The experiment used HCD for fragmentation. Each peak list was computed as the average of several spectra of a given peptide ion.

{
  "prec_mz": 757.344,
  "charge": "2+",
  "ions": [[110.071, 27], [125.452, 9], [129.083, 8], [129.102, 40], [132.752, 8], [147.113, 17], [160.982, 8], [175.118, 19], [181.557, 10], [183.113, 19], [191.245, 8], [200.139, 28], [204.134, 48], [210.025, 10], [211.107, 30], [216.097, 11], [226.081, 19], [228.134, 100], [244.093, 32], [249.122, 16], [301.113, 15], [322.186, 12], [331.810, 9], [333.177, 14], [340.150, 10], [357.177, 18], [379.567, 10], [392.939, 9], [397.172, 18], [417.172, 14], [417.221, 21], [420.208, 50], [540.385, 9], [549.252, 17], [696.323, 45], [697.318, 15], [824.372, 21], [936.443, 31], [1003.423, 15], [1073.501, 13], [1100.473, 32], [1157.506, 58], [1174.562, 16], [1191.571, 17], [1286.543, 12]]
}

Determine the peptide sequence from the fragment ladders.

With m/z 757.344 and charge 2+, the precursor has a neutral mass of 1512.673 Da.

y ions, from the C-terminus, starting at water plus a proton (19.018):
y1 147.113: +128.095 = K
y2 204.134: +57.021 = G
y3 333.177: +129.043 = E
y4 420.208: +87.031 = S
y5 549.252: +129.044 = E
y6 696.323: +147.071 = F
y7 824.372: +128.049 = Q
y8 1003.423: +179.051 = Y(+15.99)
y10 1157.506: +154.083 = maybe G + P; order not shown
y11 1286.543: +129.037 = E
What remains between the final y ion and the whole peptide (MH+)? 227.14 = maybe A + R, or L/I + N, or Q + V; order not shown

In the b series, reading runs from the N-terminus and begins at a proton (1.007):
b2 228.134: +227.127 = maybe A + R, or L/I + N, or Q + V; order not shown
b3 357.177: +129.043 = E

What the steps support is [227.127 Da]E[154.083 Da]Y[Oxidation]QFESEGK; they leave the rest open.

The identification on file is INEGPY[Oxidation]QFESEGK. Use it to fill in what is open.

The gap of 227.127 is IN, calculated 227.127.
The gap of 154.083 is GP, calculated 154.074.
The whole peptide comes to 1512.673 Da, against 1512.673 measured.

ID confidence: confident
Identified fragments: 147.11 = y1 +K; 204.13 = y2 +G; 333.18 = y3 +E; 420.21 = y4 +S; 549.25 = y5 +E; 696.32 = y6 +F; 824.37 = y7 +Q; 1003.42 = y8 +Y[Oxidation]; 1157.51 = y10 +GP; 1286.54 = y11 +E; 228.13 = b2 +IN; 357.18 = b3 +E; 129.10 = y1-18; 211.11 = b2-17; 340.15 = b3-17; 397.17 = b4-17; 200.14 = a2; 216.10 = internal NE-28; 226.08 = internal NE-18; 244.09 = internal NE; 301.11 = internal NEG; 697.32 = y6 isotope